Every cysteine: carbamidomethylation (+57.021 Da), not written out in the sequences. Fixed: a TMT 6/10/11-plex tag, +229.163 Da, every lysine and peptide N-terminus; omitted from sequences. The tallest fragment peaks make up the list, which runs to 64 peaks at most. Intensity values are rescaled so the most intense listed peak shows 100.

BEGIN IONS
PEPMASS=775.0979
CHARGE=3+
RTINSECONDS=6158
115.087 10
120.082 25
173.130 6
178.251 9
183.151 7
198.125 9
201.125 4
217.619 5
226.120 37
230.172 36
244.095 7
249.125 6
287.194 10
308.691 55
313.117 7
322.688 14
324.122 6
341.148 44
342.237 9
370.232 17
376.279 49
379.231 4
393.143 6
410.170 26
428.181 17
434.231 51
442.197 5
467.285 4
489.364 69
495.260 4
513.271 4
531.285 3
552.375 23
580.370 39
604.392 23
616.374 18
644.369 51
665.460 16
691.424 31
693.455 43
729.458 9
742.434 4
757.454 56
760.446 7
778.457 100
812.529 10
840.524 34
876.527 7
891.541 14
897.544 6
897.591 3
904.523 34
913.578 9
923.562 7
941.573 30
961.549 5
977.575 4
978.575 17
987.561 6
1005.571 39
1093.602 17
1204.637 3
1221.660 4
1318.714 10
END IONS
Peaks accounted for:
376.279: y1
489.364: y2
604.392: y3
691.424: y4
778.457: y5
891.541: y6
978.575: y7
1093.602: y8
1221.660: y9
1318.714: y10
287.194: b1
434.231: b2
531.285: b3
644.369: b4
757.454: b5
904.523: b6
1005.571: b7
760.446: y5-H2O
961.549: y7-NH3
1204.637: y9-NH3
370.232: b2-CH4SO
467.285: b3-CH4SO
513.271: b3-H2O
580.370: b4-CH4SO
693.455: b5-CH4SO
840.524: b6-CH4SO
941.573: b7-CH4SO
987.561: b7-H2O
616.374: a4
729.458: a5
876.527: a6
977.575: a7
173.130: int. SI-CO
198.125: int. PQ-CO
201.125: int. SI
226.120: int. PQ
244.095: int. QD
249.125: int. FT
341.148: int. PQD
428.181: int. PQDS
442.197: int. TPQD
120.082: F immonium
230.172: tag ion
Peptide: GM[Oxidation]PIIFTPQDSISSDLK
Confidence in the match: about even, 50%
Other candidates: GM[Oxidation]PILFTPQDSISSDLK - about even, 50%
The sequence fits with Ile and with Leu.

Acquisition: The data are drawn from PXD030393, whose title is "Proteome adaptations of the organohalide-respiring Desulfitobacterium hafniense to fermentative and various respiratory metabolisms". The sample was obtained from Desulfitobacterium hafniense DCB-2. Sample conditions: strain: DCB-2; material: cells; extract: OFF-Gel peptide fraction; fraction: 01. The peptides come from proteins digested with trypsin. Mass spectrometer: Orbitrap Fusion Lumos. Fragmentation method: HCD.